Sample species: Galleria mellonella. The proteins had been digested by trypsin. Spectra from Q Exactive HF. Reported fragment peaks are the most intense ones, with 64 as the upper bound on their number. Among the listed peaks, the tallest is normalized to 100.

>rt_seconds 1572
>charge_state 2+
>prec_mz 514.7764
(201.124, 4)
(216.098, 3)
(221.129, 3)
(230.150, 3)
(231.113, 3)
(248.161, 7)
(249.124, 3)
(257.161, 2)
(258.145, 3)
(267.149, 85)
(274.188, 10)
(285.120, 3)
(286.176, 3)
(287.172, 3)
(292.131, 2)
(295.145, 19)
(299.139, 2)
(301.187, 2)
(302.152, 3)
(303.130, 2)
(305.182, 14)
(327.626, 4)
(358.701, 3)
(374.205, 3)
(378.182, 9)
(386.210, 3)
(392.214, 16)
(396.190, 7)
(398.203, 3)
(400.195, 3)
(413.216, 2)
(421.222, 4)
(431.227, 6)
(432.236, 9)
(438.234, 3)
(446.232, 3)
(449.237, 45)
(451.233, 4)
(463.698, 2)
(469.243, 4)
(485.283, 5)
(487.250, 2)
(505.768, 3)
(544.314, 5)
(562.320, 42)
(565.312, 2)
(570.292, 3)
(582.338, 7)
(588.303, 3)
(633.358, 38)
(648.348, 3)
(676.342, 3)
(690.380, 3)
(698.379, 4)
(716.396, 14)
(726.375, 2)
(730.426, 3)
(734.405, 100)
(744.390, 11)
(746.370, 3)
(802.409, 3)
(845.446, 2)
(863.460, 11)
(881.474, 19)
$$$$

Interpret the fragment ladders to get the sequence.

Given a precursor m/z of 514.7764 and a charge of 2+, the neutral mass equals 1027.538 Da.

y series read C-terminus first; origin at water plus a proton (19.018):
y2 248.161: +229.143 = perhaps K + T (order unknown)
y3 305.182: +57.021 = G
y4 392.214: +87.032 = S
y5 449.237: +57.023 = G
y6 562.320: +113.083 = L/I
y7 633.358: +71.038 = A
y8 734.405: +101.047 = T
y9 881.474: +147.069 = F
Last y -> MH+ (whole peptide): 147.07 = F

b ladder (N-terminus first), start = proton (1.007):
b2 295.145: +294.138 = possibly F + F
b3 396.190: +101.045 = T

Combined: FFTALGSG[gap 229.143]. These steps give only the mass of each gap. Mass does not tell L from I, so L stands for either.

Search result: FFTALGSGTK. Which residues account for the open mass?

TK weighs 229.143, for the gap of 229.143.
Whole peptide: calculated 1027.534 Da, measured 1027.538.

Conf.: 0.99
Peaks accounted for:
734.405,y8
267.149,a2
449.237,y5
562.320,y6
633.358,y7
881.474,y9
295.145,b2
392.214,y4
716.396,y8-H2O
305.182,y3
863.460,y9-H2O
432.236,y9-H2O++
378.182,b3-H2O
396.190,b3
248.161,y2
431.227,y5-H2O
544.314,y6-H2O
231.113,internal FT-H2O
249.124,internal FT
221.129,internal FT-CO
230.150,y2-H2O
358.701,y8-H2O++
374.205,y4-H2O
287.172,y3-H2O
505.768,prec-H2O++
258.145,internal LGS
286.176,internal TAL
303.130,internal GSGT